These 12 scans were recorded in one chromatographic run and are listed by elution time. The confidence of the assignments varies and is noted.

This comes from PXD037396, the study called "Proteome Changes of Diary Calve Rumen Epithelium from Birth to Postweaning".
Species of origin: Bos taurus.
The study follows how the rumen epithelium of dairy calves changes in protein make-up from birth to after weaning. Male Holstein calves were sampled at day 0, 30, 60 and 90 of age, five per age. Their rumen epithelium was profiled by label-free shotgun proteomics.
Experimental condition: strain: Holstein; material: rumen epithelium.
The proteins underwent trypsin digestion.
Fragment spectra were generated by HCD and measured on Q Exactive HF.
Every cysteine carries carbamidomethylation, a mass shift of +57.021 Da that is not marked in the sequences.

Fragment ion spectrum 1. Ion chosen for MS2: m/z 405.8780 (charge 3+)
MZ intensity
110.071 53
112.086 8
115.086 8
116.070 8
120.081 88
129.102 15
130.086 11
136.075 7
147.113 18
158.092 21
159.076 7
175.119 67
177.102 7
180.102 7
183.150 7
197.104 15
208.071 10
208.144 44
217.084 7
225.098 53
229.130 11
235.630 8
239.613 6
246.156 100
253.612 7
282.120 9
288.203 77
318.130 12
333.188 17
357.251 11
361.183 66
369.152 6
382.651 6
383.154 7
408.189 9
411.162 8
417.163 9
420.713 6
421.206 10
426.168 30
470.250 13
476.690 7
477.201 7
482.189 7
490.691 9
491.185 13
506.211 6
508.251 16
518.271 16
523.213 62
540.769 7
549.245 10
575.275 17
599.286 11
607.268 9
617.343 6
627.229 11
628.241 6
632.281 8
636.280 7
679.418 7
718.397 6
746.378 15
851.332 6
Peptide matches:
  VRDFVEHSAR (prob. 0.99)
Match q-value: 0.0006
Precursor neutral mass: 1214.612 Da
Assignments:
imm(H) 110.071
imm(R-NH3) 112.086
b2-NH3²⁺ 120.081
y1-NH3 158.092
y1 175.119
b3-H2O²⁺ 177.102
y2-NH3 229.130
y4²⁺ 235.630
y2 246.156
y3 333.188
y4 470.250
b4 518.271
y5 599.286
b5 617.343
b6 746.378

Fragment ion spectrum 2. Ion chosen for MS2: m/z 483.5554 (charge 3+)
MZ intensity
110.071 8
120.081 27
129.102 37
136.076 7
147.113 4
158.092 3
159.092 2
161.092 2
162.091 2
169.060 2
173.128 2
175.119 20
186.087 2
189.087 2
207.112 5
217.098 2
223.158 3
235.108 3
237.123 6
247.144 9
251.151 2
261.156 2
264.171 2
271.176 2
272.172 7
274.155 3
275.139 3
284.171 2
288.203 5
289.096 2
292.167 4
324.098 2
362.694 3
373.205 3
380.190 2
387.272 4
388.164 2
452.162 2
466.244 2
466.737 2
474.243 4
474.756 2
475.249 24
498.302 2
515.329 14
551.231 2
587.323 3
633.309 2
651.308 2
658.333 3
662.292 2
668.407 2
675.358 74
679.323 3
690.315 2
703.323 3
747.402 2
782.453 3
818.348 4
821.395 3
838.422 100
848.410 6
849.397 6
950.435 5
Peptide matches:
  FSTYTSEKDENK (prob. 0.90)
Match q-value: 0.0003
Precursor neutral mass: 1447.644 Da
Assignments:
imm(F) 120.081
y1-H2O 129.102
imm(Y) 136.076
y1 147.113
a2 207.112
b2-H2O 217.098
b2 235.108
y2 261.156
y7 849.397

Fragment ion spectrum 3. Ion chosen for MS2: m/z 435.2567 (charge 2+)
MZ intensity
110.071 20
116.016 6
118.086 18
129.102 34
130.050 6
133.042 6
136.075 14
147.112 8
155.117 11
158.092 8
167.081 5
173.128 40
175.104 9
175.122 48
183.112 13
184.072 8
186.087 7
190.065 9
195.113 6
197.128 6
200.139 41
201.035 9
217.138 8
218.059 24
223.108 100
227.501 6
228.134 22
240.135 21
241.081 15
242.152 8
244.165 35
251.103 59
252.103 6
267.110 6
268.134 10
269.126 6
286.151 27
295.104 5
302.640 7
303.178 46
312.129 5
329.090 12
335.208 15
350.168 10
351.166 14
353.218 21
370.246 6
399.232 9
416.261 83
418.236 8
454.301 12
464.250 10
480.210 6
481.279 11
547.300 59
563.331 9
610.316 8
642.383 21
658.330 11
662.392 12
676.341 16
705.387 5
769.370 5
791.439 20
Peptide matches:
  NLSTPLPK (prob. 0.90)
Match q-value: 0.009
Precursor neutral mass: 868.499 Da
Assignments:
y1-H2O 129.102
y1 147.112
a2 200.139
b2 228.134
y2 244.165
y4 454.301
y6 642.383
b7-H2O 705.387

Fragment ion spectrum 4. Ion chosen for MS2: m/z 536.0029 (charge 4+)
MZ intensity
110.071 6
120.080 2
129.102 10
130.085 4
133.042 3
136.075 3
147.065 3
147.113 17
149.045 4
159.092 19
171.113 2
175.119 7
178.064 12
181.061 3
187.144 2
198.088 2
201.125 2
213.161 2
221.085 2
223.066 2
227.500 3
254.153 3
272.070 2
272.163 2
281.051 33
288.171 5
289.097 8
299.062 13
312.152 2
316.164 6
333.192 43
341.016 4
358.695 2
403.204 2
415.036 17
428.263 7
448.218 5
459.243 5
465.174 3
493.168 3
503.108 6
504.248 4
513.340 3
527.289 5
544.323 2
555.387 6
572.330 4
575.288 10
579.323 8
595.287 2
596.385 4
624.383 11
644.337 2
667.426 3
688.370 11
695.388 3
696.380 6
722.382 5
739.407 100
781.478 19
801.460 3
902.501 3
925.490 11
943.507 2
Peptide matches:
  HGLTADEDEKQDTEIFHR (prob. 0.60)
  something unlisted (prob. 0.40)
Precursor neutral mass: 2139.982 Da
Assignments:
imm(H) 110.071
imm(F) 120.080
y1 175.119
y3 459.243
y4 572.330
b6 595.287

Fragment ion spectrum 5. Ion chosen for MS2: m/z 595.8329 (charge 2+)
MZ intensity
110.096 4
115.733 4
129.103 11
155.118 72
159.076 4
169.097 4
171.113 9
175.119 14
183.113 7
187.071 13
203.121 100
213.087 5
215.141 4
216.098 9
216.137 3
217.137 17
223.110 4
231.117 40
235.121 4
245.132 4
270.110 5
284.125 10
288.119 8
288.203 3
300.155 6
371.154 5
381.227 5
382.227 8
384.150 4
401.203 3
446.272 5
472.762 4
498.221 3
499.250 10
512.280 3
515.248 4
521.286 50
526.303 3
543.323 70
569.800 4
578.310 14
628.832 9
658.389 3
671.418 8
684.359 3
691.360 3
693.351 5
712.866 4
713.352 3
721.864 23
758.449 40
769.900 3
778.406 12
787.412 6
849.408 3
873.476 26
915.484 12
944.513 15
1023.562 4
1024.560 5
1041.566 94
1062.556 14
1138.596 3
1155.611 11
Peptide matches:
  KFQEEQLLR (prob. 0.90)
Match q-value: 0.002
Precursor neutral mass: 1189.651 Da
Assignments:
y1 175.119
y2 288.203
y5 658.389
y7 915.484
y8 1062.556
Probably mixed in: VMLGETNPADSKPGTIR [z=3] - b2 231.117, y4 446.272, y5 543.323, y6 671.418, y7 758.449, y8 873.476, y9 944.513, y10 1041.566, y11 1155.611

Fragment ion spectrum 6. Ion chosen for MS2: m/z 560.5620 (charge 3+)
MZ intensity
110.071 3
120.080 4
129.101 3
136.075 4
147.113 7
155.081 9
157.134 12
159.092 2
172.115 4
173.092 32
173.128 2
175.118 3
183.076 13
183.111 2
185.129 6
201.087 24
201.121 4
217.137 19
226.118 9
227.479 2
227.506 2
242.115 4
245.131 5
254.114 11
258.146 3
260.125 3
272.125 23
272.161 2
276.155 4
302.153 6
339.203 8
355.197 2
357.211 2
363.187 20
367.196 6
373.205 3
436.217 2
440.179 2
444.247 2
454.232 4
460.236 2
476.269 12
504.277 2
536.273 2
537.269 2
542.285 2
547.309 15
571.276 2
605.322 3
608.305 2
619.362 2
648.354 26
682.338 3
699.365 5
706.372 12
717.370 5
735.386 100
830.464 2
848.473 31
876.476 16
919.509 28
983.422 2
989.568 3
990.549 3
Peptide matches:
  FDCHHCEDSLFGR (prob. 0.60)
  something unlisted (prob. 0.40)
Precursor neutral mass: 1678.664 Da
Assignments:
imm(H) 110.071
imm(F) 120.080
y1 175.118
y8 983.422

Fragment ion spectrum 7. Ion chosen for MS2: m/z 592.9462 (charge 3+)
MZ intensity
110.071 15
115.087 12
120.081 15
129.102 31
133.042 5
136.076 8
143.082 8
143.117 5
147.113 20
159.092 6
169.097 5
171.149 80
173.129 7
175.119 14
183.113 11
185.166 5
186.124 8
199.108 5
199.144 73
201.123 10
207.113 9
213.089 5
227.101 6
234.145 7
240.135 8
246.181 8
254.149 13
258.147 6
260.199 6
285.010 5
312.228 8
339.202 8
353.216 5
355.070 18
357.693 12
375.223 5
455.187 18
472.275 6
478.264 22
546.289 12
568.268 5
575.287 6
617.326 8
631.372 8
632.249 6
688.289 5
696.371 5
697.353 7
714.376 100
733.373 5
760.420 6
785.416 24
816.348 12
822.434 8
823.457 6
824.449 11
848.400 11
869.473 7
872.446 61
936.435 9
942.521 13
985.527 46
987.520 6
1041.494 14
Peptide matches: no confident match
Precursor neutral mass: 1775.817 Da

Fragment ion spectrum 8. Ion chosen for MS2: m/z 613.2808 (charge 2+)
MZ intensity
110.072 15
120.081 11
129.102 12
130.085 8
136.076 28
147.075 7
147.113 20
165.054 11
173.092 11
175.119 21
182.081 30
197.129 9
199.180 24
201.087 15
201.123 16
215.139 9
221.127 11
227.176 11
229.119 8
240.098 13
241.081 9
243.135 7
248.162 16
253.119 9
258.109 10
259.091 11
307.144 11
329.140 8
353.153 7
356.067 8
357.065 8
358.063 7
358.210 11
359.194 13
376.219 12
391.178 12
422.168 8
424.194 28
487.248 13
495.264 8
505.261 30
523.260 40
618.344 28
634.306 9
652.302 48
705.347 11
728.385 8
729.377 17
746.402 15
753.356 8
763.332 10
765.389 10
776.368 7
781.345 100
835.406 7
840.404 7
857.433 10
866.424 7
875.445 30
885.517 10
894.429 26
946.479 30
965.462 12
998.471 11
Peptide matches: unidentified
Precursor neutral mass: 1224.547 Da
Part of the spectrum fits: HSQAVEELAEQLEQTK [z=3] - y1 147.113, y2 248.162, y3 376.219, b4 424.194, y4 505.261, b5 523.260, y5 618.344, b6 652.302, y6 746.402, b7 781.345, y7 875.445, b8 894.429, y8 946.479, b9 965.462

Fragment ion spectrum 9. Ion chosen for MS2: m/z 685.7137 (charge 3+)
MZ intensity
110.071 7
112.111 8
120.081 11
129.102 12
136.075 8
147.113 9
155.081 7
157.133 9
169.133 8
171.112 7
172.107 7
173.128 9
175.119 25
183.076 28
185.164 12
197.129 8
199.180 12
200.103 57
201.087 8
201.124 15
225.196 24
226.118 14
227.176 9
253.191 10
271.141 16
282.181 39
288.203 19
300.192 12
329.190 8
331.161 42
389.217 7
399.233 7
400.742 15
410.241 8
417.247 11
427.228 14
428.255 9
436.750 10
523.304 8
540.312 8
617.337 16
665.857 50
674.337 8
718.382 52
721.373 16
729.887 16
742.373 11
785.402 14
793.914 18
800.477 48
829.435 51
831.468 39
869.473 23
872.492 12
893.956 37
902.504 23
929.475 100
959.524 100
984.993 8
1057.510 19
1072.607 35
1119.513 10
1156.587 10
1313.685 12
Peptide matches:
  KAQDEGLLSDVVPFKVPGR (prob. 0.90)
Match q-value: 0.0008
Precursor neutral mass: 2054.119 Da
Assignments:
imm(F) 120.081
y1 175.119
y3 329.190
y7²⁺ 400.742
y4 428.255
b7 742.373
y7 800.477
b10 1057.510
b11 1156.587
Probably mixed in: LSVLGAITSVQQR [z=2] - b2 201.124, b3 300.192, y5 617.337, y6 718.382, y7 831.468, y8 902.504, y9 959.524, y10 1072.607

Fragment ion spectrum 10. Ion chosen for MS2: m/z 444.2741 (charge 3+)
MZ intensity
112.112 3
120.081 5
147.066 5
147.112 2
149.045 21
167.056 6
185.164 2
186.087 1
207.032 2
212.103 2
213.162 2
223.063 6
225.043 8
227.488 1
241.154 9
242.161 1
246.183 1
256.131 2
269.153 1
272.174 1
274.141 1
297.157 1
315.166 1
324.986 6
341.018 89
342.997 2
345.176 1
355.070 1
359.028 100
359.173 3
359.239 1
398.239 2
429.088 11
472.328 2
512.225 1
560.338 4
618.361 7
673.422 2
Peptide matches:
  LVGQIFLGGSIVK (prob. 0.90)
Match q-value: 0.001
Precursor neutral mass: 1329.800 Da
Assignments:
imm(F) 120.081
y1 147.112
a2 185.164
b2 213.162
y2 246.183
b4 398.239
y6 560.338
y7 673.422

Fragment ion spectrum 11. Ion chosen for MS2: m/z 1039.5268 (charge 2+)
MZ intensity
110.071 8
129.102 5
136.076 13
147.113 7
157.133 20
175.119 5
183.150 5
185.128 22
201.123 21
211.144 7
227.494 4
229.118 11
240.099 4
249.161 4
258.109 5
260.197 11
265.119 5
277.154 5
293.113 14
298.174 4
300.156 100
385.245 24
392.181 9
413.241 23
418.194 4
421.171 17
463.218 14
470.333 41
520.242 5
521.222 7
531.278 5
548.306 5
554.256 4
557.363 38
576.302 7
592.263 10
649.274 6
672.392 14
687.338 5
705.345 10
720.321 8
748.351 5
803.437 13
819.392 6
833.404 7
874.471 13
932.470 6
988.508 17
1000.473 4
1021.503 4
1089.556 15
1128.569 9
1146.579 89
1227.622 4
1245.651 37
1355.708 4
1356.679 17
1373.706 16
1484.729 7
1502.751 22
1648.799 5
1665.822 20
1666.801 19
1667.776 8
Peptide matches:
  AIDIYEQVGTNAMDSPLLK (prob. 0.99)
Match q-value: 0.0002
Precursor neutral mass: 2077.039 Da
Assignments:
y1-H2O 129.102
imm(Y) 136.076
y1 147.113
a2 157.133
int(PL-CO) 183.150
b2 185.128
int(ID-CO) 201.123
int(PL) 211.144
int(ID) 229.118
int(EQ-H2O) 240.099
int(IY-CO) 249.161
int(EQ) 258.109
y2 260.197
int(YE-CO) 265.119
int(IY) 277.154
int(YE) 293.113
int(SPL) 298.174
b3 300.156
a4 385.245
int(DIY) 392.181
b4 413.241
int(YEQ) 421.171
y4 470.333
int(YEQV) 520.242
int(DIYE) 521.222
a5 548.306
y5 557.363
b5 576.302
y6 672.392
b6-H2O 687.338
b6 705.345
y7 803.437
b7 833.404
y8 874.471
b8 932.470
y9 988.508
y10 1089.556
y11-H2O 1128.569
y11 1146.579
y12 1245.651
y13-H2O 1355.708
y13-NH3 1356.679
y13 1373.706
y14-H2O 1484.729
y14 1502.751
y15-NH3 1648.799
y15 1665.822

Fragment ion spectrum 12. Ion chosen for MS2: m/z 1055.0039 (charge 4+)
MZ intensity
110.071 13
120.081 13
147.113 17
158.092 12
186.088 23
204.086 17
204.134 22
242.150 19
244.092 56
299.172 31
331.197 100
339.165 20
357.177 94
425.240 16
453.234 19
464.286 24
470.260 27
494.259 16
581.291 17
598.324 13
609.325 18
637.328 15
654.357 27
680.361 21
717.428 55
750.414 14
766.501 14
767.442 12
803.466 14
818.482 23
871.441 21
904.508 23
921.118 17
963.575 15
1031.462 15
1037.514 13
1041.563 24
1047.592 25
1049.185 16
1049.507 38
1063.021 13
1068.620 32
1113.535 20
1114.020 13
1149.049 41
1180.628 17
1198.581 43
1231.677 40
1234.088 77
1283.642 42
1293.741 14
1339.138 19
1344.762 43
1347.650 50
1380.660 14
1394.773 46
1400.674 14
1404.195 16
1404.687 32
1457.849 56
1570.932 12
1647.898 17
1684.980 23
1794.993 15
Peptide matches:
  NADEKELQEIASEPDSTHVYNVAEFDLMHTVVESLTR (prob. 0.60)
  something unlisted (prob. 0.40)
Precursor neutral mass: 4215.986 Da
Assignments:
imm(H) 110.071
imm(F) 120.081
a2 158.092
b2 186.088
y7 803.466
y8 904.508
y9 1041.563
y24²⁺ 1380.660